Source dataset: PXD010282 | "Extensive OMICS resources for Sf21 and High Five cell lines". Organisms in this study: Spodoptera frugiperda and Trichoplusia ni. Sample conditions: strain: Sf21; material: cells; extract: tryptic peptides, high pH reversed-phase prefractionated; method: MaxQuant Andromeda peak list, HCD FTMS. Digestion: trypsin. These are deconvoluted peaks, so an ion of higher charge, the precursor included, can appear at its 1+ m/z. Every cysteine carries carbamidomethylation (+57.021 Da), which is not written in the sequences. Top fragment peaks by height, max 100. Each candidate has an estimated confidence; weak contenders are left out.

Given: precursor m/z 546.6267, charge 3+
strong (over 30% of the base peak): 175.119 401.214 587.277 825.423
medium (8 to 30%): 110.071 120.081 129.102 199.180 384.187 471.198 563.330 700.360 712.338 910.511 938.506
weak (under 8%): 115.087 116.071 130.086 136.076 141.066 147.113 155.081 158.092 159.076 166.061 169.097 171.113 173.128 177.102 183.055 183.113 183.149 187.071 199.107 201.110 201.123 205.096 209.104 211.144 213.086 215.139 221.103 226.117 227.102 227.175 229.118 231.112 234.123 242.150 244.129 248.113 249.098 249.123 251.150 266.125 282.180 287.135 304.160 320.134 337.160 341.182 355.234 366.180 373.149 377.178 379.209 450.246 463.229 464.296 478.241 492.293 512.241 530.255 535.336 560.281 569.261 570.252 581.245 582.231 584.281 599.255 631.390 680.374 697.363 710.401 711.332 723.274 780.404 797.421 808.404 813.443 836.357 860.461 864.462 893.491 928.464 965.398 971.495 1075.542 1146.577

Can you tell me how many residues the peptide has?
The peptide is 14 residues long.

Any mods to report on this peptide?
No, none.

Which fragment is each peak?
y1 +R = 175.119 | y2 +E = 304.160 | y3 +P = 401.214 | y3^2+ = 201.110 | y4 +E = 530.255 | y5 +G = 587.277 | y6 +I = 700.360 | y7 +L = 813.443 | y8 +D = 928.464 | y9 +F = 1075.542 | y10 +A = 1146.577 | b2 +IL = 227.175 | b3 +Q = 355.234 | b4 +H = 492.293 | b5 +A = 563.330 | b6 +F = 710.401 | b7 +D = 825.423 | b8 +L = 938.506 | y1-17 = 158.092 | y2-17 = 287.135 | y3-17 = 384.187 | y4-18 = 512.241 | y5-18 = 569.261 | y5-17 = 570.252 | b7-17 = 808.404 | a2 = 199.180 | a4 = 464.296 | a5 = 535.336 | a8 = 910.511 | int GE-28 = 159.076 | int IG = 171.113 | int GE = 187.071 | int EP-28 = 199.107 | int DL-28 = 201.123 | int HA = 209.104 | int EP = 227.102 | int DL = 229.118 | int LQ = 242.150 | int QH = 266.125 | int QHA = 337.160 | int LQH = 379.209 | int LQHA = 450.246 | int HAFD = 471.198 | imm. H = 110.071 | imm. F = 120.081

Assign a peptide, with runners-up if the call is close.
ILQHAFDLIGEPER (0.99)

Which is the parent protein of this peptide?
DnaJ homolog dnj-5 (LOC118282389, A0A9R0F314, Spodoptera frugiperda), residues 664 to 677 (not unique: other genes encoding it, 2).